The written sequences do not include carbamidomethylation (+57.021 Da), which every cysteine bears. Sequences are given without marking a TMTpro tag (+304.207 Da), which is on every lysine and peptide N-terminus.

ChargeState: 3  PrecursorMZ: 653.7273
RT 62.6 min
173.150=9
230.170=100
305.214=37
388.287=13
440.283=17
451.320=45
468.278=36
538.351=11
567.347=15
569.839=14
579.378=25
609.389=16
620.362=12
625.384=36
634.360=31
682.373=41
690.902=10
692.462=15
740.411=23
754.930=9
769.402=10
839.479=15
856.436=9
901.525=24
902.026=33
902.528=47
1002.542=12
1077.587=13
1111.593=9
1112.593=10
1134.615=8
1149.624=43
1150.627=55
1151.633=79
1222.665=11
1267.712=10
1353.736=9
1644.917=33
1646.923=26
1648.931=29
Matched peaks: 451.320 [y1], 579.378 [y2], 692.462 [y3], 1222.665 [y8], 569.839 [b5(2+)], 1267.712 [b6], 634.360 [b6(2+)], 690.902 [b7(2+)], 754.930 [b8(2+)], 305.214 [intact tag]
Best candidate: KGQSEEIQK
Reliability: confident
Alternatives: none
Mods: only the fixed ones | Monoisotopic mass: 1958.1618 Da | Intensity explained: 21% | Bonds covered: 5 of 8 | Source protein: Large ribosomal subunit protein eL24 (RPL24, P83731) | Position in protein: 61-69 | Measured neutral mass: 1958.160 Da | Order not fixed by the main ion series: G2-E5

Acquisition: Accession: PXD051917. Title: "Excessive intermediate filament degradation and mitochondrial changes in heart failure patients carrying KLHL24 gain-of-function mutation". Sampled organism(s): Homo sapiens. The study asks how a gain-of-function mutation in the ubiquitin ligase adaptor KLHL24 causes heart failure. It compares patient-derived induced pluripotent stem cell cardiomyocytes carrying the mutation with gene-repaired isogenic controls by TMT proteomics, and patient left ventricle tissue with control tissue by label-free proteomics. The digestion used trypsin. The instrument was Orbitrap Exploris 480, and the fragmentation method was HCD.